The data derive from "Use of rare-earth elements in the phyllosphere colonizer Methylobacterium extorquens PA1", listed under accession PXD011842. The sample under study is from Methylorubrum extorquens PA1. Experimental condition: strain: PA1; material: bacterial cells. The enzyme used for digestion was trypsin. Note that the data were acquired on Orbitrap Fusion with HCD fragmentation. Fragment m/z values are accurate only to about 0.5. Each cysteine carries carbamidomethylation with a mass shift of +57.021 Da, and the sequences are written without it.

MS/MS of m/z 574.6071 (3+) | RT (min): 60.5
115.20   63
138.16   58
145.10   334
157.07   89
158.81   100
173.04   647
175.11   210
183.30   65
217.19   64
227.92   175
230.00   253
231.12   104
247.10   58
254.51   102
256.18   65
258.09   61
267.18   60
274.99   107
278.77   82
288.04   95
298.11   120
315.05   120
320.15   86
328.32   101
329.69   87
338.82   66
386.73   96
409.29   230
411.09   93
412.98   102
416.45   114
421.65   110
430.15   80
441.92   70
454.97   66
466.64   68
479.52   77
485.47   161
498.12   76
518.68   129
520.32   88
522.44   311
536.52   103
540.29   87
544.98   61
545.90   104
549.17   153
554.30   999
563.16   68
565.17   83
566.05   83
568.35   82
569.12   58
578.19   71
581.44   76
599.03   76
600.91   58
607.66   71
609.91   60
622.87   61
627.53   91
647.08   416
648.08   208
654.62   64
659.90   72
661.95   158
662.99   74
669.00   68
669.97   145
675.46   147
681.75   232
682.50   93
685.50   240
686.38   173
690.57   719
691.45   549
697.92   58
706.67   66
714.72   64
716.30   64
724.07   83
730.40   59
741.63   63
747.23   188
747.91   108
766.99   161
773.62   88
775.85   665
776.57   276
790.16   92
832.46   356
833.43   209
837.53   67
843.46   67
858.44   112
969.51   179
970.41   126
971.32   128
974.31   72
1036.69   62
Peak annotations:
m/z 690.57: y11²⁺
m/z 775.85: y13²⁺
m/z 173.04: b1
m/z 647.08: y10²⁺
m/z 832.46: y6
m/z 145.10: a1
m/z 522.44: y4
m/z 230.00: b2
m/z 685.50: y5
m/z 409.29: y3
m/z 175.11: y1
m/z 833.43: y6 13C
m/z 747.23: y12²⁺
m/z 969.51: y7
m/z 485.47: y7²⁺
m/z 970.41: y7 13C
m/z 430.15: b4
m/z 600.91: b10²⁺
ID: (carb)-EGLSGEHHFYISFR
ID confidence: fairly high
Elemental formula: C78H108N22O23; Calculated monoisotopic mass: 1720.7958 Da; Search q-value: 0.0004; Order not fixed by the main ion series: G5-H7, S12-F13